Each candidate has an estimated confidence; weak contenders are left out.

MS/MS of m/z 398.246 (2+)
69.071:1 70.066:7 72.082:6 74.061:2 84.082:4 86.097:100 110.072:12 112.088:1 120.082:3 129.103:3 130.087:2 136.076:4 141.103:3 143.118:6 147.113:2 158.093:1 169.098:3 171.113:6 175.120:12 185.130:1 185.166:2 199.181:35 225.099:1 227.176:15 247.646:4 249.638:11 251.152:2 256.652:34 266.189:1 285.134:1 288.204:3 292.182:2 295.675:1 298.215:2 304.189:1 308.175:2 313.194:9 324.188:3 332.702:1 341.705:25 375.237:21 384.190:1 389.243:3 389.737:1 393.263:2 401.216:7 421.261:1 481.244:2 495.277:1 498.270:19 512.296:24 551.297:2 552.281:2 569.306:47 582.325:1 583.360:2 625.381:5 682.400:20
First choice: IIAPPER
Probability: 0.35
Lower-ranked matches: something unlisted - 0.65
Identified fragments: imm(P) (70.07), imm(L/I) (86.10), imm(R-NH3) (112.09), internal-AP-CO (141.10), y1-NH3 (158.09), internal-AP (169.10), y1 (175.12), internal-IA (185.13), a2 (199.18), b2 (227.18), y4²⁺ (249.64), b3 (298.22), y3-NH3 (384.19), y3 (401.22), y4-NH3 (481.24), y4 (498.27), y5-H2O (551.30), y5-NH3 (552.28), y5 (569.31)

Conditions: The material is from Homo sapiens. Conditions of this sample: strain: HEK293T; material: cells; genotype: overexpression of Flag-tagged human RIPK1; treatment: anti-Flag pull-down of Flag-RIPK1; extract: anti-Flag immunoprecipitate, in-gel tryptic digest. For digestion, trypsin was used. The measurements used Orbitrap Fusion as the mass spectrometer and HCD for fragmentation.